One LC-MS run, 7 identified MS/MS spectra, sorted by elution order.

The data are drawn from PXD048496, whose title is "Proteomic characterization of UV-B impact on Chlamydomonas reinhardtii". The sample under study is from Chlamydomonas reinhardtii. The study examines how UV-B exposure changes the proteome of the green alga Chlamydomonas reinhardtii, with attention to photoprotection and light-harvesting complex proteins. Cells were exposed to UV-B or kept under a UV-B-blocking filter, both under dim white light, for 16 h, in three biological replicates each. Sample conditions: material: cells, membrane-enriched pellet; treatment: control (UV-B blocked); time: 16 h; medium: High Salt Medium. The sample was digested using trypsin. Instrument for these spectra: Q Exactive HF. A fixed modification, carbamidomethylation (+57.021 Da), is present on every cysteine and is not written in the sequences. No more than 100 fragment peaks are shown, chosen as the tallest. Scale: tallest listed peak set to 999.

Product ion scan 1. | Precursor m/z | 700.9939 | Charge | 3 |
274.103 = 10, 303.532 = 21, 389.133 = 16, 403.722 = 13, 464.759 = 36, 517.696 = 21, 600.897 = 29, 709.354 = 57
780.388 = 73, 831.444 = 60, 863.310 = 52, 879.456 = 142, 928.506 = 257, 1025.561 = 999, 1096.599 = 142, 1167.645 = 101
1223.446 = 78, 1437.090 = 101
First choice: SGEDSSNDAAAAPPAEKADAVK (90%)
Monoisotopic mass: 2099.9607 Da; Taxon: Chlamydomonas reinhardtii; Order not fixed by the main ion series: S1-E3, S5-A9, A15-K22
Labelled peaks:
y8 831.444
y9 928.506
y9++ 464.759
y10 1025.561
y11 1096.599
y12 1167.645
b3 274.103
b4 389.133
b9 863.310

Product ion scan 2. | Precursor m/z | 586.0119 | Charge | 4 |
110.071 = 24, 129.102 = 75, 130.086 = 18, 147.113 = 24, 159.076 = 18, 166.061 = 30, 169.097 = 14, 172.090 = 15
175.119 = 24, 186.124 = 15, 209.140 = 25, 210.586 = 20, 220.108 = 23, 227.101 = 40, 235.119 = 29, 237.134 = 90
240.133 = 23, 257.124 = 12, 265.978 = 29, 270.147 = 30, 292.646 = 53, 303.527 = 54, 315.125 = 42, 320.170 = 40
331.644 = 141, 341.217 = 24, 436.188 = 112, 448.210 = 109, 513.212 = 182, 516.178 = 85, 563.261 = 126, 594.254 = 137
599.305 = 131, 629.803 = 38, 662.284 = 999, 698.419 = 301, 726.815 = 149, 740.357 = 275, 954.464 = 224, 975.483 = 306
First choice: VHM[Oxidation]EVTSAM[Oxidation]PHEAQVPECEK (90%)
Monoisotopic mass: 2340.0185 Da; Taxon: Chlamydomonas reinhardtii; Order not fixed by the main ion series: V1-H2, M3-E4, V5-A13, Q14-V15, P16-E17, C18-E19
Labelled peaks:
y1 147.113
y3 436.188
y5 662.284
y5++ 331.644
b2 237.134
b4 513.212
b13++ 726.815
y1-H2O 129.102
y1-NH3 130.086
b3-CH4SO 320.170
a2 209.140
SA internal 159.076
PE internal 227.101
PH internal 235.119
PECE internal 516.178
PHEAQ internal 563.261
immonium H 110.071

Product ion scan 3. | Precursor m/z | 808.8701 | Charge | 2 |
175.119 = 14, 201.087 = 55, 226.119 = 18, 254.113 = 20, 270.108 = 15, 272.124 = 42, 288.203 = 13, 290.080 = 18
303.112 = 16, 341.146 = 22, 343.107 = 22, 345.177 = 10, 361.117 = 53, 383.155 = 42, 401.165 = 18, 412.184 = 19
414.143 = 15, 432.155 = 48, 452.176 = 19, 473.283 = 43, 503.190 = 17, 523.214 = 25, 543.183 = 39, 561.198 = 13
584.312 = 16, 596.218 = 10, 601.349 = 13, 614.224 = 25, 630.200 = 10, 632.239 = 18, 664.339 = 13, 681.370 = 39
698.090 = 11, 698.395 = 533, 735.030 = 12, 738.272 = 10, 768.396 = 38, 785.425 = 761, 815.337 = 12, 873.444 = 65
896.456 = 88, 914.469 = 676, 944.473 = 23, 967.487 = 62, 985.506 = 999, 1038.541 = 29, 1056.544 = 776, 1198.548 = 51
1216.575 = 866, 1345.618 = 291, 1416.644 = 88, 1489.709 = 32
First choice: EAAECAAESPQGQLR (99%)
Monoisotopic mass: 1615.7260 Da; Taxon: Chlamydomonas reinhardtii; Order not fixed by the main ion series: E1-A2, P10-Q11, G12-Q13
Labelled peaks:
y1 175.119
y2 288.203
y4 473.283
y6 698.395
y7 785.425
y8 914.469
y9 985.506
y10 1056.544
y11 1216.575
y12 1345.618
y13 1416.644
b2 201.087
b3 272.124
b4 401.165
b5 561.198
b6 632.239
y5-NH3 584.312
y6-NH3 681.370
y7-NH3 768.396
y8-H2O 896.456
y9-H2O 967.487
y10-H2O 1038.541
b3-H2O 254.113
b4-H2O 383.155
b5-H2O 543.183
b6-H2O 614.224
PQ internal 226.119
EC internal 290.080
CAA internal 303.112
AEC-H2O internal 343.107
AEC internal 361.117
AAEC internal 432.155

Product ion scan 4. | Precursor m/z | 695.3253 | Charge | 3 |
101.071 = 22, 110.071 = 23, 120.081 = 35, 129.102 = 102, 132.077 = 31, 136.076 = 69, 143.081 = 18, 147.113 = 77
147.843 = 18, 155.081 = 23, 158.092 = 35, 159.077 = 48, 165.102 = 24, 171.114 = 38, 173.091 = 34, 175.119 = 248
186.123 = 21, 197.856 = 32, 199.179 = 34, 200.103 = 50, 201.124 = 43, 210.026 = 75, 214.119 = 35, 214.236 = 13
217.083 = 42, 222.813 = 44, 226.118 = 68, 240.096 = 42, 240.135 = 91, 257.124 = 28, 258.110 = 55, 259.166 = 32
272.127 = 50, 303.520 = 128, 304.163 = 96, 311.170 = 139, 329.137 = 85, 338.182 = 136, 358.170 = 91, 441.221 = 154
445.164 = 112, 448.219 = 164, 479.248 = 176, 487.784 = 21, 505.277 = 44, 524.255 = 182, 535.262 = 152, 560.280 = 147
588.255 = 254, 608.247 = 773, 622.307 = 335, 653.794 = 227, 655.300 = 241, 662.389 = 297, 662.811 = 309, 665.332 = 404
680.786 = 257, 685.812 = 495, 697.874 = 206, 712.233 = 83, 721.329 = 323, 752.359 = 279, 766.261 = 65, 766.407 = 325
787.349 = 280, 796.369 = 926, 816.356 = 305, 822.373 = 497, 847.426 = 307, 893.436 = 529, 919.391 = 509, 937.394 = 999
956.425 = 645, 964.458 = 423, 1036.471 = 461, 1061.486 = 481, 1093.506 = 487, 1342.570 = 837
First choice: TGAGATTAATSTGVDTICASDR (90%)
Monoisotopic mass: 2082.9488 Da; Taxon: Chlamydomonas reinhardtii; Order not fixed by the main ion series: T1-G2, A3-A5, T6-T12, A19-D21
Labelled peaks:
y1 175.119
y4 448.219
y5 608.247
y6 721.329
y7 822.373
y8 937.394
y9 1036.471
y10 1093.506
b2 159.077
b5 358.170
y1-NH3 158.092
y8-H2O 919.391
AGA internal 200.103
GAGA internal 257.124

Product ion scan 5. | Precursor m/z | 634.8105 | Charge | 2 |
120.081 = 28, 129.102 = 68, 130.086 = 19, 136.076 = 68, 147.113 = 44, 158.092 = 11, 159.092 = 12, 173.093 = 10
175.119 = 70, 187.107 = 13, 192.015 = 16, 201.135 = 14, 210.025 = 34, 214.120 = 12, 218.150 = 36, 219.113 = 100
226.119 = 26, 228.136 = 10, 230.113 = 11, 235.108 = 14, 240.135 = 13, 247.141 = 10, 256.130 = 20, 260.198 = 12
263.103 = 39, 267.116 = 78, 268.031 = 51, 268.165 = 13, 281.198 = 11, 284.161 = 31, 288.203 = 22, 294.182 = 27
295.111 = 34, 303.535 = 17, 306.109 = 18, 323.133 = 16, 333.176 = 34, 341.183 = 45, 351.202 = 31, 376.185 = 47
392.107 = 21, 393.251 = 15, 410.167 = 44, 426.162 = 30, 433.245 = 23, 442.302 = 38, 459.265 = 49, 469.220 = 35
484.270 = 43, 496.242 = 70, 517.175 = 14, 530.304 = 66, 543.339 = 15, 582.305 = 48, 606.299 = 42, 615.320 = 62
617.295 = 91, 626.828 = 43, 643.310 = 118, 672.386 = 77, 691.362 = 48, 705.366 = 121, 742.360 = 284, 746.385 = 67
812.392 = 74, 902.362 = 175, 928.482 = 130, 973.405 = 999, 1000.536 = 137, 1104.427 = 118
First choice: DPQSVVFYDAK (90%)
Monoisotopic mass: 1267.6085 Da; Taxon: Chlamydomonas reinhardtii; Order not fixed by the main ion series: D1-Q3, S4-V6
Labelled peaks:
y1 147.113
y2 218.150
y3 333.176
y4 496.242
y5 643.310
y8 928.482
y1-H2O 129.102
y1-NH3 130.086
b3-H2O 323.133
b4-H2O 410.167
immonium F 120.081
immonium Y 136.076

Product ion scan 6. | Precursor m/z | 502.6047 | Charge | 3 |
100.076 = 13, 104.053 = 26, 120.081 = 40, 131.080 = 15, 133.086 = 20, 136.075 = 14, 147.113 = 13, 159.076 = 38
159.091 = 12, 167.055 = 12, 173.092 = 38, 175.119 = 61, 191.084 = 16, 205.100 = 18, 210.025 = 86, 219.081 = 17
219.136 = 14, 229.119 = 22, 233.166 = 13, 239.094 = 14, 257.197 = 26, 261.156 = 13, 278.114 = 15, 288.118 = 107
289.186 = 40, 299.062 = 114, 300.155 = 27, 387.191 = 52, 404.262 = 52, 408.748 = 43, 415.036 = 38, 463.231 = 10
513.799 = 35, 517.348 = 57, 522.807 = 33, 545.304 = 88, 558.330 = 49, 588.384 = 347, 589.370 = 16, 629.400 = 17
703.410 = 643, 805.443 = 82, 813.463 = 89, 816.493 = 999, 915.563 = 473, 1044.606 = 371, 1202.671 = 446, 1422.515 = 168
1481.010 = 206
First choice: ATMSAEVLDALTKR (99%)
Monoisotopic mass: 1504.7919 Da; Order not fixed by the main ion series: A1-T2, T12-K13
Labelled peaks:
y1 175.119
y3 404.262
y4 517.348
y5 588.384
y6 703.410
y7 816.493
y7++ 408.748
y8 915.563
y9 1044.606
y9++ 522.807
y10++ 558.330
y11 1202.671
b2 173.092
y9-H2O++ 513.799
SA internal 159.076
MS-CO internal 191.084
MS internal 219.081
EV internal 229.119
SAE internal 288.118
AEV internal 300.155
SAEV internal 387.191
immonium M 104.053

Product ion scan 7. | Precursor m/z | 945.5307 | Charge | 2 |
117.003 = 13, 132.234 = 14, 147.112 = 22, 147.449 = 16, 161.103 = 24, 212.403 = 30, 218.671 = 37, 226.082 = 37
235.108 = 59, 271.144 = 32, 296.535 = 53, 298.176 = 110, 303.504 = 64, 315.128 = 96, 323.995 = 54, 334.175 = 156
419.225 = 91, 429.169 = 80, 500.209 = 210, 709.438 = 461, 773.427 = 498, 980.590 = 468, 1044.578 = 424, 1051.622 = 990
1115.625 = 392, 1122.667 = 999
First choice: YAVVSALAASALPALVM[Oxidation]AR (90%)
Monoisotopic mass: 1889.0445 Da; Taxon: Chlamydomonas reinhardtii; Order not fixed by the main ion series: Y1-A2, V4-A8, S10-L12, P13-R19
Labelled peaks:
y7 773.427
y10 1044.578
y11 1115.625
b2 235.108
b3 334.175
y7-CH4SO 709.438
y10-CH4SO 980.590
y11-CH4SO 1051.622